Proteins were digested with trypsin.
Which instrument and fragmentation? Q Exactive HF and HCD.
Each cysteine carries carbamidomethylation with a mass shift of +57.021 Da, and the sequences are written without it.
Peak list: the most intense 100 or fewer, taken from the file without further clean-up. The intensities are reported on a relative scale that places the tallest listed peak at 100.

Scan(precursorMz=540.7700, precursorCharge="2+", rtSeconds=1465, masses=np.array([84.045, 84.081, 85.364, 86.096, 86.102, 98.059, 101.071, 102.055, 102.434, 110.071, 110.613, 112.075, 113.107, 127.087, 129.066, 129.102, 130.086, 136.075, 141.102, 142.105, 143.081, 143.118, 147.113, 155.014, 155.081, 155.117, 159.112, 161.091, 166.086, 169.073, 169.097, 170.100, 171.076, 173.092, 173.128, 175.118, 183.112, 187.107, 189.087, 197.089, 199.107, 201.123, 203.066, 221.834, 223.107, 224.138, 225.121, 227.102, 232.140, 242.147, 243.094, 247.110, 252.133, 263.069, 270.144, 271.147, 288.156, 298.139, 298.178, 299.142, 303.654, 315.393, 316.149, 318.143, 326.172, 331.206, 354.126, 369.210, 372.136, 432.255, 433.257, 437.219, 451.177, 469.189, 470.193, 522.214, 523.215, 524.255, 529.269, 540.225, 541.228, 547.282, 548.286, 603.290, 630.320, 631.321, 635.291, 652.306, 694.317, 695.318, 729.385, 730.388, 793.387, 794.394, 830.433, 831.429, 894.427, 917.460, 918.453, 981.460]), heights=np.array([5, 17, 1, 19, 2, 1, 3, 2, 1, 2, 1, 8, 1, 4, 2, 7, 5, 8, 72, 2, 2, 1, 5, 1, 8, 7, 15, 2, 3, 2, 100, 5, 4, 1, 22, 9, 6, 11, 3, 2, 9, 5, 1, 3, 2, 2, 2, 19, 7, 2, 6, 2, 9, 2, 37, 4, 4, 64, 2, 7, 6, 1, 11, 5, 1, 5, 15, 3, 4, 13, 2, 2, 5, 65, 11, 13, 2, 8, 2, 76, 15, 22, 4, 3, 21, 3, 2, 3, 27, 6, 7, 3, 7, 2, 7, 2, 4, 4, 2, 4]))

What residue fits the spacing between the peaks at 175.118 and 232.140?
With a residue mass of 57.021, glycine (G) matches the gap of 57.022.

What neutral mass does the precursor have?
M = (m/z − 1.00728) × 2 = 1079.525 Da.

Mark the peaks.
159.11 a2, 169.10 b2-H2O, 170.10 b2-H2O iso1, 175.12 y1, 187.11 b2, 232.14 y2, 270.14 b3-H2O, 271.15 b3-H2O iso1, 288.16 b3, 298.14 int. DTV-H2O, 299.14 int. DTV-H2O iso1, 316.15 int. DTV, 331.21 y3, 369.21 b4-H2O, 432.26 y4, 433.26 y4 iso1, 529.27 y5-H2O, 547.28 y5, 548.29 y5 iso1, 630.32 y6-CH4SO, 631.32 y6-CH4SO iso1, 694.32 y6, 695.32 y6 iso1, 729.39 y7-CH4SO, 730.39 y7-CH4SO iso1, 793.39 y7, 794.39 y7 iso1, 830.43 y8-CH4SO, 831.43 y8-CH4SO iso1, 894.43 y8, 917.46 y9-CH4SO, 981.46 y9

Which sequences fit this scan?
VSTVM[Oxidation]DTVGR
Confidence: 99%

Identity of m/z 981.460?
That's y9 at m/z 981.460, in other words the last 9 residues (STVMDTVGR), charge 1+.